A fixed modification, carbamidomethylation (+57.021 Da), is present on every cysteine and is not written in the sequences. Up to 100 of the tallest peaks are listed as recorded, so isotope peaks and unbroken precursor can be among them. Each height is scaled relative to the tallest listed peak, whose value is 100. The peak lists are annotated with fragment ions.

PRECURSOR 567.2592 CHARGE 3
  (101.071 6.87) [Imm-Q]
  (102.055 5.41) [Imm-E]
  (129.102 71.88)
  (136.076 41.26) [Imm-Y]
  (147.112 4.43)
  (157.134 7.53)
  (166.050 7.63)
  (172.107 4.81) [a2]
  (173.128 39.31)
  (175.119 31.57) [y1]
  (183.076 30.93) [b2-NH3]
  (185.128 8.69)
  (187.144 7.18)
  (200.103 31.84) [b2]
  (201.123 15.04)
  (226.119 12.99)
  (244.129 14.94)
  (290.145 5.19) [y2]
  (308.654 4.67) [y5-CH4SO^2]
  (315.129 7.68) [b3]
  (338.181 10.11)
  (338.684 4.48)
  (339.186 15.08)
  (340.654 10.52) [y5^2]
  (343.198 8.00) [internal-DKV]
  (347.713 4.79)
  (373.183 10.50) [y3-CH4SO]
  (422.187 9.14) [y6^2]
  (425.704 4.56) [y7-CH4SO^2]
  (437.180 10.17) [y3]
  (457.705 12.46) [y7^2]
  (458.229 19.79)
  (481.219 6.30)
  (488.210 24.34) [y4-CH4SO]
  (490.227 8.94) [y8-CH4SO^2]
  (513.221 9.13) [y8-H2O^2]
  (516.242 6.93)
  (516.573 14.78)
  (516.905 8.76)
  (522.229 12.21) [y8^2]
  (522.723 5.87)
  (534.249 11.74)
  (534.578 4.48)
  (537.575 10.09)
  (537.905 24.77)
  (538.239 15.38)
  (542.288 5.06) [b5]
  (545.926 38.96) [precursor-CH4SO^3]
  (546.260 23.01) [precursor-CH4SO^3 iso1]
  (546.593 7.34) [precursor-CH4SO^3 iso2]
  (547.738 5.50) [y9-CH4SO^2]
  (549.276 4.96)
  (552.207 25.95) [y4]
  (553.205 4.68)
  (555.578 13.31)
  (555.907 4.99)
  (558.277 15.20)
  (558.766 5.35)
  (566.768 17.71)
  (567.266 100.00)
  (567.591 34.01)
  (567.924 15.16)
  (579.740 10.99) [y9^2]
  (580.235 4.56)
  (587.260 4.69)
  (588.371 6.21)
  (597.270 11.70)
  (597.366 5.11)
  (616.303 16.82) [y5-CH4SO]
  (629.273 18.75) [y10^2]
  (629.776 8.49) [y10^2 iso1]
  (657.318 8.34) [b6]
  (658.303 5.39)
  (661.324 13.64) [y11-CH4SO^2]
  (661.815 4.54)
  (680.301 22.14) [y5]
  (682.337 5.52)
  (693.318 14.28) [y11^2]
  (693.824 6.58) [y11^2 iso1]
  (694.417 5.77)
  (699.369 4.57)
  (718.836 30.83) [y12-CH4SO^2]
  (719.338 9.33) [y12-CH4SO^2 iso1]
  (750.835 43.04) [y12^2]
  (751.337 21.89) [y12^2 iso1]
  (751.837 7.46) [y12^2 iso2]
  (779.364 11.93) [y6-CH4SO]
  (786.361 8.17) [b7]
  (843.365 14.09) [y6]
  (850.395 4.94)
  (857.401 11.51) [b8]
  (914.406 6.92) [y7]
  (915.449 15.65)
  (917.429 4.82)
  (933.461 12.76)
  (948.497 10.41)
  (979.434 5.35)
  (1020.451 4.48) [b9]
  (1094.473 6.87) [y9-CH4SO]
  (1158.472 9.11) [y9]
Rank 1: AQDKVDEAYKDM[+15.9949]DR
Estimated probability: 0.99
Mods: oxidation on M12 | Chemical formula: C69H110N20O28S | Theoretical neutral mass: 1698.7519 Da | Matched intensity: 51% | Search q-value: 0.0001 | Protein: Alpha-1,4 glucan phosphorylase (AXG93_4145s1050, A0A176WM91) | Residues: 898-911 | Organism: Marchantia polymorpha | Measured neutral mass: 1698.756 Da

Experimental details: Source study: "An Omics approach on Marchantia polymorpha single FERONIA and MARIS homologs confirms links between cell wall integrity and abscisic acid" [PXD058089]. The sample derives from Marchantia polymorpha. Experimental condition: run type: fraction series; material: thallus with rhizoids; pooled conditions: Tak-1, Tak-2, Mpfer-1, Mpmri-1; extract: strong cation exchange fractionation; fraction: SCX fraction 6. The proteins underwent trypsin digestion. Acquisition: HCD on Q Exactive Plus.